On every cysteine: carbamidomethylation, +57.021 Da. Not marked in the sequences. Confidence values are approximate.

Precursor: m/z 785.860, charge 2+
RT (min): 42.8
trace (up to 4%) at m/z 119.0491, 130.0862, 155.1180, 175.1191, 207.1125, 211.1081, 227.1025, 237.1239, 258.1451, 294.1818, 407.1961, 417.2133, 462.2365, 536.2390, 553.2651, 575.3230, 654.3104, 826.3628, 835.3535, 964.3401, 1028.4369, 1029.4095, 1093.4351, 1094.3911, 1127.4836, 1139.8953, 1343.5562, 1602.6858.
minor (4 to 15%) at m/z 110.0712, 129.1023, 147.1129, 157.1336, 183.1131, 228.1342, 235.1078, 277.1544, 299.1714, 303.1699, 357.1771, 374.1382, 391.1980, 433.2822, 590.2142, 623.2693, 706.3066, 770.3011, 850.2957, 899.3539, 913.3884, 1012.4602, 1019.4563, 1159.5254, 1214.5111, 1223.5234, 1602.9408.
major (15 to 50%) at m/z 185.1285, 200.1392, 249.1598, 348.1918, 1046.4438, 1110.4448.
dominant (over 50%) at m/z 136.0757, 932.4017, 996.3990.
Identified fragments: y1 147.1129; y3 407.1961; y4 536.2390; y5 623.2693; y6 770.3011; y7 899.3539; y8 996.3990; y9 1110.4448; y10 1223.5234; b2 185.1285; b3 348.1918; b5 575.3230; y1-H2O 129.1023; y1-NH3 130.0862; y2-H2O 258.1451; y6-CH4SO 706.3066; y7-CH4SO 835.3535; y8-CH4SO 932.4017; y9-CH4SO 1046.4438; y10-CH4SO 1159.5254; a2 157.1336; int(AY-CO) 207.1125; int(PE) 227.1025; int(AY) 235.1078; int(YI-CO) 249.1598; int(YI) 277.1544; int(PEM[Oxidation]) 374.1382; int(YIN) 391.1980; int(AYIN) 462.2365; int(PEM[Oxidation]SE) 590.2142; Y immonium 136.0757
Leading candidate: LAYINPEM[Oxidation]SEMEK
Probability: 0.99
Bonds covered: 10 of 12; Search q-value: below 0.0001; Observed mass: 1569.705 Da; Order not shown by the fragments: L1-A2, M11-E12
Looks chimeric with: NLESDVSGDTSGDFK [z=2] - b2 228.1342; y2 294.1818; b3 357.1771; y5 553.2651; y6 654.3104; y8 826.3628; y9 913.3884; y10 1012.4602; y11 1127.4836; y12 1214.5111; y13 1343.5562

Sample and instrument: Sample: Schistosoma mansoni. Sample details: material: esophageal fragment; time: adult, 45 days after mouse infection. Peptides were produced with trypsin as the protease.